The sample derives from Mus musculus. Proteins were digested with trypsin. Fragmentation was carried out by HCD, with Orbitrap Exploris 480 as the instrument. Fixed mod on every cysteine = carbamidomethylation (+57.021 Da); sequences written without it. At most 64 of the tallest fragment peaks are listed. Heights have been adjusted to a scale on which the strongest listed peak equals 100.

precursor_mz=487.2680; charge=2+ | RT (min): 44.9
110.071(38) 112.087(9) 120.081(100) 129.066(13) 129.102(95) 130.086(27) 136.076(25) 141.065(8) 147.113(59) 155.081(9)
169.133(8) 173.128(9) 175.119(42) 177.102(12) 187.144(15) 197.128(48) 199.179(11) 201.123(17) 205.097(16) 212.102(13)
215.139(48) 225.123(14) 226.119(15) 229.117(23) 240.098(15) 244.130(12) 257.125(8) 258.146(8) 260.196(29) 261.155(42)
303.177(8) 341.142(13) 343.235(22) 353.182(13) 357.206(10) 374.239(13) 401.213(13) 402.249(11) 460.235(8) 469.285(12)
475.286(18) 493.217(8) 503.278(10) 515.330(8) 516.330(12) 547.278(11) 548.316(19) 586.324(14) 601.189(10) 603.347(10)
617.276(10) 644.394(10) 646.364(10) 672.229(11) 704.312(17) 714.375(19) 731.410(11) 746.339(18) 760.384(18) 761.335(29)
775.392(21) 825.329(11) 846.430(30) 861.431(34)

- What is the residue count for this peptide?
  Number of residues: 8.

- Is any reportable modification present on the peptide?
  Modifications to report: none.

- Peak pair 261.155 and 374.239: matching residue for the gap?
  That is a gap of 113.084, so it matches leucine or isoleucine (L/I) (residue mass 113.084).

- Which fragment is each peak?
  147.113 → y1 +K
261.155 → y2 +N
374.239 → y3 +I
475.286 → y4 +T
603.347 → y5 +Q
731.410 → y6 +Q
129.102 → y1-H2O
130.086 → y1-NH3
244.130 → y2-NH3
586.324 → y5-NH3
714.375 → y6-NH3
225.123 → b2-H2O
353.182 → b3-H2O
215.139 → a2

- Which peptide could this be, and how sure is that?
  ELQQTINK
Conf.: 0.99

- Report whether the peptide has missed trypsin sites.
  No missed sites.

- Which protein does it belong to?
  Kinetochore protein NDC80 homolog (Ndc80, Q9D0F1), residues 375 to 382 (other genes whose proteins hold it: 1).